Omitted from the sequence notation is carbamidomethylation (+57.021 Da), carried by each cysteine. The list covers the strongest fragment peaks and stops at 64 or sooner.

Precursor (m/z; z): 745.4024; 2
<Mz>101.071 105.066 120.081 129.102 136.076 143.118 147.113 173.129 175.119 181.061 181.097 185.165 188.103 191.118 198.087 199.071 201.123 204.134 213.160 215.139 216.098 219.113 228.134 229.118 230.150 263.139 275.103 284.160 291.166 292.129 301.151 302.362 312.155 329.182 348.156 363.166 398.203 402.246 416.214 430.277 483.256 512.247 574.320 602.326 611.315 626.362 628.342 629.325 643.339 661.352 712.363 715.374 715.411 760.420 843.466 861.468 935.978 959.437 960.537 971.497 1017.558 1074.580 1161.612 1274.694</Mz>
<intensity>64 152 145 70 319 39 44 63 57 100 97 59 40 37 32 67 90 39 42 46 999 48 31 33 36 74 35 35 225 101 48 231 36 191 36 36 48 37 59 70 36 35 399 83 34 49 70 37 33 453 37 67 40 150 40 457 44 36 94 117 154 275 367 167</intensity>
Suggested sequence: SQLSGGVTVSPSVSGK
Confidence: 90%
Monoisotopic mass: 1488.7784 Da
Explained intensity: 67%
Bond coverage: 12 of 15
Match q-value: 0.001
Source protein: Outer membrane protein assembly factor BamB (bamB, Q5X521)
Protein positions: 352-367
Neutral mass: 1488.790 Da
Order not fixed by the main ion series: S1-Q2, P11-V13
Fragment assignments: y1 (147.11); y2 (204.13); y3 (291.17); y6 (574.32); y7 (661.35); y8 (760.42); y9 (861.47); y10 (960.54); y11 (1017.56); y12 (1074.58); y13 (1161.61); y14 (1274.69); b2 (216.10); b3 (329.18); b4 (416.21); b7 (629.33); y1-H2O (129.10); y7-H2O (643.34); y9-H2O (843.47); b2-H2O (198.09); b2-NH3 (199.07); b3-NH3 (312.16); b4-H2O (398.20); b6-H2O (512.25); b7-H2O (611.32); b8-H2O (712.36); a2 (188.10); internal-LS-CO (173.13); internal-LS (201.12); internal-VSP (284.16); internal-SGGV (301.15); Imm-Q (101.07)

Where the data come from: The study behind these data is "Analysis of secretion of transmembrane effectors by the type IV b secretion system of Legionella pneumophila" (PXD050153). The origin of the sample is Legionella pneumophila. Cleaved with trypsin. Run on Q Exactive, fragmented with HCD.